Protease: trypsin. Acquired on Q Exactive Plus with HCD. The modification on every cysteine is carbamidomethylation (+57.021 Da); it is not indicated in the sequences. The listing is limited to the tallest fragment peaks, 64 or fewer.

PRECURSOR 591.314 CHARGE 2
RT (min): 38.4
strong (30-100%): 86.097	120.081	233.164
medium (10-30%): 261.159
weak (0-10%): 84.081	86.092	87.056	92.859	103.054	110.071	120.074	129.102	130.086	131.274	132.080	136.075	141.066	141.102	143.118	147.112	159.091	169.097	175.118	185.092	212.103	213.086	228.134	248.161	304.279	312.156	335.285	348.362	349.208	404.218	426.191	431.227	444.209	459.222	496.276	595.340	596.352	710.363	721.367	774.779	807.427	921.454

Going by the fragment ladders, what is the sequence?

Neutral mass 1180.613 Da (precursor m/z 591.314, 2+).

y series, read from the C-terminus, starting from water plus a proton (19.018):
y1 147.112: +128.094 = K
y2 248.161: +101.049 = T
y3 349.208: +101.047 = T
y4 496.276: +147.068 = F
y5 595.340: +99.064 = V
y6 710.363: +115.023 = D
y7 807.427: +97.064 = P
y8 921.454: +114.027 = N
Spacing between the final y ion and MH+: 260.17 = a gap consistent with F + L/I

Combined: [260.17 Da]NPDVFTTK. These steps give only the mass of each gap.

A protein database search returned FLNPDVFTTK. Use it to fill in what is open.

FL accounts for the 260.17 gap (calc. 260.152).
The whole peptide comes to 1180.613 Da, against 1180.613 measured.

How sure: 0.99
Ion assignments:
| m/z | ion |
|---|---|
| 84.081 | K-NH3 immonium |
| 86.097 | L/I immonium |
| 87.056 | N immonium |
| 120.081 | F immonium |
| 129.102 | y1-H2O |
| 130.086 | y1-NH3 |
| 147.112 | y1 |
| 185.092 | internal PD-CO |
| 212.103 | internal NP |
| 213.086 | internal PD |
| 228.134 | internal LN |
| 233.164 | a2 |
| 248.161 | y2 |
| 261.159 | b2 |
| 312.156 | internal PDV |
| 349.208 | y3 |
| 404.218 | y7++ |
| 459.222 | internal PDVF |
| 496.276 | y4 |
| 595.340 | y5 |
| 710.363 | y6 |
| 807.427 | y7 |
| 921.454 | y8 |